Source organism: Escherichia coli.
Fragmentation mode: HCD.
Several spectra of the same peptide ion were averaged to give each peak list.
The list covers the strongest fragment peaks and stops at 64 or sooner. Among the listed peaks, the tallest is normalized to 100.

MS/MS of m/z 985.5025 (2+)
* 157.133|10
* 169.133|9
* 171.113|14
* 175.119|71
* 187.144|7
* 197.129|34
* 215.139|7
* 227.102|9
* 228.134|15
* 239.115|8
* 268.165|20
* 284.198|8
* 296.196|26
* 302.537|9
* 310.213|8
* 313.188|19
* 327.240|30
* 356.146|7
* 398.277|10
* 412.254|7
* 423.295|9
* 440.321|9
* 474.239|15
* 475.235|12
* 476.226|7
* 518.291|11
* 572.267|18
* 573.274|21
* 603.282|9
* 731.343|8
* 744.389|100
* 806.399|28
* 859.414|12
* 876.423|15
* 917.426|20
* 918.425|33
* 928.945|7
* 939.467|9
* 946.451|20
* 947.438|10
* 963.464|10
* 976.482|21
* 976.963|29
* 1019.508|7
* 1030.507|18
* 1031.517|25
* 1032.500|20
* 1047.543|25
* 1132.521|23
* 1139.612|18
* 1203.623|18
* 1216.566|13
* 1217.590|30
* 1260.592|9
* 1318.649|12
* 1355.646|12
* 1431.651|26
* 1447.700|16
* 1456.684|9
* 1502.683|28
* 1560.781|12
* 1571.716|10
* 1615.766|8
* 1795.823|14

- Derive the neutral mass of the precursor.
  1968.990 Da, where the mass equals 2 times (m/z − 1.00728).

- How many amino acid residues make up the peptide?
  18 residues.

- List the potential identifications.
  1. LGALIAGNQWSDPETIER: very strong

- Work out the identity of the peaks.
  171.113	b_2
175.119	y_1
518.291	y_4
744.389	y_6
859.414	y_7
928.945	y_17^2
946.451	y_8
947.438	y_8 M+1
976.482	parent-18^2
1132.521	y_9
1260.592	y_10
1431.651	y_12
1502.683	y_13
1615.766	y_14